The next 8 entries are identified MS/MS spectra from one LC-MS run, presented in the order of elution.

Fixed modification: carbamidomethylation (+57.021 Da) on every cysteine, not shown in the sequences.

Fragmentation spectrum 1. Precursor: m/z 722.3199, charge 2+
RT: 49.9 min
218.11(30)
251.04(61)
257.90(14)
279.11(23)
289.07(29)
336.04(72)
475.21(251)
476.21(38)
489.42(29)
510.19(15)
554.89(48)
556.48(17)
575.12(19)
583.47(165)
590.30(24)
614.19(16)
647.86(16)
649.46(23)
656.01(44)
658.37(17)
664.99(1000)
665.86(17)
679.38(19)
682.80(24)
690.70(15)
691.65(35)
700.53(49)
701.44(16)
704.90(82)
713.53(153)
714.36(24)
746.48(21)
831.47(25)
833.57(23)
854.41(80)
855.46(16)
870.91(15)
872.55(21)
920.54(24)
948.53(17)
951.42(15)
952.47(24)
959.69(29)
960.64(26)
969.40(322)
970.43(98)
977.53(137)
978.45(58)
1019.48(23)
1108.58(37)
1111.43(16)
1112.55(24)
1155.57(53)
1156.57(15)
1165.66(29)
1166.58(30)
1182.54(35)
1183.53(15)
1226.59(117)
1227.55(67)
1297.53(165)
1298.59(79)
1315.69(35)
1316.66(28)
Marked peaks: 664.99 -> y12++; 969.40 -> b9+; 475.21 -> y4+; 1297.53 -> b12+; 583.47 -> y11++; 713.53 -> precursor-H2O++; 977.53 -> y9+; 1226.59 -> b11+; 970.43 -> b9+ 13C; 854.41 -> b8+; 1298.59 -> b12+ 13C; 336.04 -> b3+; 1227.55 -> b11+ 13C; 978.45 -> y9+ 13C; 1155.57 -> b10+; 554.89 -> y10++; 476.21 -> y4+ 13C; 1108.58 -> y10+; 218.11 -> y2+; 1165.66 -> y11+; 489.42 -> y9++; 920.54 -> y8+; 590.30 -> y5+; 952.47 -> b9-NH3+; 279.11 -> b2+; 833.57 -> y7+; 746.48 -> y6+; 855.46 -> b8+ 13C; 1156.57 -> b10+ 13C; 951.42 -> b9-H2O+
Ranked matches:
1. DYGMGSSRDWAAK [0.99]
PTMs: none
Bonds covered: 12 of 12
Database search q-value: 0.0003
Species: Bacillus subtilis

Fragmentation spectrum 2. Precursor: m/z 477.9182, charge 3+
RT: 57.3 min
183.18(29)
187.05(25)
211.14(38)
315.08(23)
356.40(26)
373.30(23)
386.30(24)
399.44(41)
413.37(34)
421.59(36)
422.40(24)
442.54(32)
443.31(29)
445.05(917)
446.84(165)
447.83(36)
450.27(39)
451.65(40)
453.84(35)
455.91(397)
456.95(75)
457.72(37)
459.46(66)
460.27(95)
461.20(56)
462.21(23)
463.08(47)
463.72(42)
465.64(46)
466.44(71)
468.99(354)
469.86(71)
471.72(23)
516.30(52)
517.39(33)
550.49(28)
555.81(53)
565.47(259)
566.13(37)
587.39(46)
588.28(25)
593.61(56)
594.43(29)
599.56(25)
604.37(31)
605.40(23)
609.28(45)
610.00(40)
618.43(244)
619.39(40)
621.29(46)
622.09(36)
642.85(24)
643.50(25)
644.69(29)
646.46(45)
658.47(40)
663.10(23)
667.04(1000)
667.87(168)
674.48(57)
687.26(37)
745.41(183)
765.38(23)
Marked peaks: 667.04 -> y11++; 445.05 -> y11+++; 618.43 -> y10++; 745.41 -> y6+; 646.46 -> y5+; 687.26 -> b6+
Ranked matches:
1. VPEETMVEELKK [0.99]
PTMs: none
Bonds covered: 4 of 11
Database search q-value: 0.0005
Species: Bacillus subtilis

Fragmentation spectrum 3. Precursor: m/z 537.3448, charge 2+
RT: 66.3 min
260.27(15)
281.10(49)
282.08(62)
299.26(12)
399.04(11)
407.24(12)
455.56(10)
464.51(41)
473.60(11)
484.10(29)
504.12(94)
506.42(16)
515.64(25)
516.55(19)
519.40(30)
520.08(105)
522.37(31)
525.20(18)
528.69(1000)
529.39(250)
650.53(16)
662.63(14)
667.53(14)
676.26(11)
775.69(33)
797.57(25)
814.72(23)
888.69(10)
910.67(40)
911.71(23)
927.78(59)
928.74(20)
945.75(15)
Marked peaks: 528.69 -> precursor-H2O++; 927.78 -> b8+; 910.67 -> b8-NH3+; 775.69 -> y6+; 797.57 -> b7-NH3+; 911.71 -> b8-NH3+ 13C; 814.72 -> b7+; 260.27 -> y2+; 667.53 -> b6+
Ranked matches:
1. QGIIRVFLK [0.99]
PTMs: none
Bonds covered: 4 of 8
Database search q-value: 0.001
Species: Bacillus subtilis

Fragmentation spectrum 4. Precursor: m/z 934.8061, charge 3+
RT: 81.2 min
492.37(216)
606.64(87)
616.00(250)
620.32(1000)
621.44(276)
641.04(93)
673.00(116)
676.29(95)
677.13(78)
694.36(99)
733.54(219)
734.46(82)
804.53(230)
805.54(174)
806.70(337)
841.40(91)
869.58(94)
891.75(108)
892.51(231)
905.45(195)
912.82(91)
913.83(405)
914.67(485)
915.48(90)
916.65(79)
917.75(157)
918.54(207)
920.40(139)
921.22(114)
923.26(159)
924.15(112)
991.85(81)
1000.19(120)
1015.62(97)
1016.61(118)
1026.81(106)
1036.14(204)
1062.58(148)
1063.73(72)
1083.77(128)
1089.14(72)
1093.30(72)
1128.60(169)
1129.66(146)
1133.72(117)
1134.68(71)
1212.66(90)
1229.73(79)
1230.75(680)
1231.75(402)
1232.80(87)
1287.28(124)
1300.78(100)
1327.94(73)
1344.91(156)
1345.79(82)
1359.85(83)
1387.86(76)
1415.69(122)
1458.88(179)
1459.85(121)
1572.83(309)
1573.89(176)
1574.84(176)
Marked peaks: 620.32 -> y5+; 1230.75 -> y11+; 914.67 -> b9+; 1231.75 -> y11+ 13C; 806.70 -> y23+++; 1572.83 -> b16+; 621.44 -> y5+ 13C; 804.53 -> y7+; 733.54 -> y6+; 1458.88 -> b15+; 1128.60 -> b11+; 1344.91 -> y26++ or y12+; 1062.58 -> y9+; 1129.66 -> b11+ 13C; 1415.69 -> y13+; 1459.85 -> b15+ 13C; 1000.19 -> b20++; 1133.72 -> y10+; 673.00 -> y12++; 1026.81 -> b21-H2O++; 694.36 -> b14++; 1015.62 -> b10+; 1212.66 -> b12-NH3+ or y11-H2O+; 915.48 -> b9+ 13C; 734.46 -> y6+ 13C; 1229.73 -> b12+; 1387.86 -> b14+; 1063.73 -> y9+ 13C; 1134.68 -> y10+ 13C
Ranked matches:
1. NVGDTRVGDTITSAANPAEEALPGYRK [0.90]
PTMs: none
Bonds covered: 13 of 26
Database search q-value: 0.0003
Species: Bacillus subtilis

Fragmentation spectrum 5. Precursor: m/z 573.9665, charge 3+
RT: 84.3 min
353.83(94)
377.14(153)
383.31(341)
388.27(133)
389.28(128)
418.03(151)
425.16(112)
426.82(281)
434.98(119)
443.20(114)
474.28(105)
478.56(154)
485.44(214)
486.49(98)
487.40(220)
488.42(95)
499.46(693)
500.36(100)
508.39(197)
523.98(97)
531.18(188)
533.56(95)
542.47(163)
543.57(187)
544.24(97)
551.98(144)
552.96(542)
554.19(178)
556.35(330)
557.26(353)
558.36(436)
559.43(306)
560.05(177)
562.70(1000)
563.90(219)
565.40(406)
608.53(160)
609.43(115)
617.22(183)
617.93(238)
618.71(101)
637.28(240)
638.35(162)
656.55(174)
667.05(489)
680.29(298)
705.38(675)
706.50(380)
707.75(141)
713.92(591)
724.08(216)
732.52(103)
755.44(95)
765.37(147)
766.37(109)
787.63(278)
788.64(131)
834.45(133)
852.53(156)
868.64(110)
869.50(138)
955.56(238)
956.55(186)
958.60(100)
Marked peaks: 499.46 -> b8-H2O++; 705.38 -> y6+; 667.05 -> b11++; 558.36 -> y5+; 706.50 -> y6+ 13C; 383.31 -> b6++; 426.82 -> b7++; 787.63 -> b13++; 637.28 -> b5+; 955.56 -> y8+; 487.40 -> y4+; 508.39 -> b8++; 956.55 -> y8+ 13C; 617.22 -> b10++; 542.47 -> y9++; 478.56 -> y8++; 377.14 -> b3+; 765.37 -> b6+; 388.27 -> y3+; 434.98 -> y7++; 474.28 -> b4+; 488.42 -> y4+ 13C
Ranked matches:
1. RGYPYQSYFAVLQK [0.99]
PTMs: none
Bonds covered: 10 of 13
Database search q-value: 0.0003
Species: Bacillus subtilis

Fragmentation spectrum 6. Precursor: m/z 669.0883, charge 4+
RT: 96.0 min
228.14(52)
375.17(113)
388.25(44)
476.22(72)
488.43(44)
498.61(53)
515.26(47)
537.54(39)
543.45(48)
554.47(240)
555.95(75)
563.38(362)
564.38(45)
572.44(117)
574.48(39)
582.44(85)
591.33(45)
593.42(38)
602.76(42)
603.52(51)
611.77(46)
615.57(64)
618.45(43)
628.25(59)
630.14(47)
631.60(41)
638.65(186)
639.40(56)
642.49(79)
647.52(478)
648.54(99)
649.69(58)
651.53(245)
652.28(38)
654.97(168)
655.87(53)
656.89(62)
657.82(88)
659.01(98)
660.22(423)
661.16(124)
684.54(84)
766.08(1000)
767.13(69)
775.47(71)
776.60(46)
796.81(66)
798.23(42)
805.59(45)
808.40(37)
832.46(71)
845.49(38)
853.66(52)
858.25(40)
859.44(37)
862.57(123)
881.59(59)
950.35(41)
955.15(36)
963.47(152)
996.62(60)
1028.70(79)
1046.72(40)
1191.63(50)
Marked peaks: 766.08 -> b13++; 660.22 -> b18-H2O+++ or y6-H2O+; 862.57 -> y8+; 572.44 -> y11++ or a6+; 582.44 -> b6-H2O+ or b10-H2O++; 684.54 -> b12++; 775.47 -> y7+; 1046.72 -> y10+; 845.49 -> y8-NH3+
Ranked matches:
1. EATARARDYFEGYPPSSPSFAILK [0.90]
PTMs: none
Bonds covered: 5 of 23
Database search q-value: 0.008
Species: Bacillus subtilis

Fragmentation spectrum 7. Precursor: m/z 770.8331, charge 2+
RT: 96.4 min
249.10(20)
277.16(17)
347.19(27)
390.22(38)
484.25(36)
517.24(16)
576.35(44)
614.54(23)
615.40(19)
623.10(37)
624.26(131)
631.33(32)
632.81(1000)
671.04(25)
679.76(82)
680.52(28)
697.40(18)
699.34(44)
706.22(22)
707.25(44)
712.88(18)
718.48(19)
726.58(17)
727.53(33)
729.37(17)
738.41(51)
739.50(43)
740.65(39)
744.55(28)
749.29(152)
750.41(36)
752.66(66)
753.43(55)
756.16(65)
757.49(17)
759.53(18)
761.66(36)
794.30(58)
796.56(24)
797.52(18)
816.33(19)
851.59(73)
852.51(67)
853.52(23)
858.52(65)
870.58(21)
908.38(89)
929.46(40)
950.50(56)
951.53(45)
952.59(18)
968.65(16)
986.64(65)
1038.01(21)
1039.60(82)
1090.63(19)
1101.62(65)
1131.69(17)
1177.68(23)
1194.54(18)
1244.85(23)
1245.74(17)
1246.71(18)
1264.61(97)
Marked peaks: 632.81 -> y11++; 624.26 -> y11-H2O++ or y11-NH3++; 1264.61 -> y11+; 908.38 -> y8+; 1039.60 -> y9+; 794.30 -> y7+; 707.25 -> y6+; 576.35 -> y5+; 390.22 -> y4+; 484.25 -> b4-H2O+
Ranked matches:
1. EFPQMNSMWAGDK [0.99]
PTMs: none
Bonds covered: 7 of 12
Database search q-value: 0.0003
Species: Bacillus subtilis

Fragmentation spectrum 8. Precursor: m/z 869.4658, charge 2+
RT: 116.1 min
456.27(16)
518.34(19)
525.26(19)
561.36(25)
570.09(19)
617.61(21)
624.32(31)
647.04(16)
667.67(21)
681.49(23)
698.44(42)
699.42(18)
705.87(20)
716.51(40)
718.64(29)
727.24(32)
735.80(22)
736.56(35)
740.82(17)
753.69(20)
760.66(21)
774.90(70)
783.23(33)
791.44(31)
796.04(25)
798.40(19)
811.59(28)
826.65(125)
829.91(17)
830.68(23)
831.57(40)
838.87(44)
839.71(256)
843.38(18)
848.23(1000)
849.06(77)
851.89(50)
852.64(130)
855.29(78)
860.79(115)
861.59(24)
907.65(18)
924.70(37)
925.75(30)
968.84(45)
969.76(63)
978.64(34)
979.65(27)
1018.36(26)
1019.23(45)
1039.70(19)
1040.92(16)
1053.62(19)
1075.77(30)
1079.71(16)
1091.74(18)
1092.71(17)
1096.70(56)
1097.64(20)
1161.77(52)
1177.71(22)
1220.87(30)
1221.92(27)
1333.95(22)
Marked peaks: 860.79 -> precursor-H2O++; 698.44 -> y6-H2O+; 831.57 -> y7+; 716.51 -> y6+; 978.64 -> y8+; 1220.87 -> y10+; 1221.92 -> y10+ 13C; 1333.95 -> y11+; 617.61 -> y5+
Ranked matches:
1. EQFIEIFDVNRLSK [0.90]
PTMs: none
Bonds covered: 6 of 13
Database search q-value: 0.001
Species: Bacillus subtilis

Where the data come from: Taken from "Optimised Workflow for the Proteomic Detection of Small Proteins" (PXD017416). Origin (species): Bacillus subtilis subsp. subtilis str. 168. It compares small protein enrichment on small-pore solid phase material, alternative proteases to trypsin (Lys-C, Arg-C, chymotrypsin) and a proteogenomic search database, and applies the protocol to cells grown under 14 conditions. Sample conditions: strain: 168 trp+; material: cells; extract: Lys-C digest; method: LTQ Orbitrap Elite, CID. Protein cleavage by trypsin. The fragments were produced by CID. Fragments were measured at unit resolution, so match them within 0.5 m/z.